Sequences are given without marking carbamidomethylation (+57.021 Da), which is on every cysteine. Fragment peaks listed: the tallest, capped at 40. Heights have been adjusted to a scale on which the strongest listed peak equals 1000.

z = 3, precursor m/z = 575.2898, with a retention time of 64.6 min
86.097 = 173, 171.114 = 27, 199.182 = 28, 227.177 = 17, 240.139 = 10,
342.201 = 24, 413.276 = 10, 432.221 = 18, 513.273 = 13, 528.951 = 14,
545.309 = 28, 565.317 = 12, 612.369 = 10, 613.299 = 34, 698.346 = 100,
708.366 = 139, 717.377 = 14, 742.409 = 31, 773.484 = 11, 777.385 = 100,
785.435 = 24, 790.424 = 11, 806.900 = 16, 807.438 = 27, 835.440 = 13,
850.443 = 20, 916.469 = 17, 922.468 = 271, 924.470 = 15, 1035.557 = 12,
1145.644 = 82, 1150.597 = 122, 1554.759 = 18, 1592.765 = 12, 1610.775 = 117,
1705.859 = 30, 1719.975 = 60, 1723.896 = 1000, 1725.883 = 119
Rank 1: LGSAGLLSETDDSFRR
Confidence: strong
Other candidates: none
Modifications: none; Formula: C72H118N22O27; Precursor mass error: -3.5 ppm; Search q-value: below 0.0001; Protein match: Glucose-6-phosphate 1-dehydrogenase (zwf_1, A0A5E6RM12); Residues: 146-161; Species: Pseudomonas fluorescens; Neutral mass: 1722.848 Da; Residues whose order the peaks leave open: S3-A4, G5-L6, S8-D12, S13-R16
Matched peaks:
86.097 imm. L/I
171.114 b2
240.139 b3-18
565.317 y4
612.369 b7
613.299 y10^2
698.346 y12^2
777.385 y14^2
1592.765 y15-18
1610.775 y15

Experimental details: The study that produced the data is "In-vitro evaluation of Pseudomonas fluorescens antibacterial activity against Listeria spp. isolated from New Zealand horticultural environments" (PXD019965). Taxonomy: Pseudomonas fluorescens. Cultures grown 24 h in BHI broth, pelleted; whole-cell lysates urea-denatured, cysteines alkylated with iodoacetamide, trypsin digested; nanoLC-MS/MS on TripleTOF 6600 with information-dependent acquisition, ProteinPilot search against UniProt P. fluorescens. The digestion used trypsin. Instrument of acquisition: TripleTOF 6600.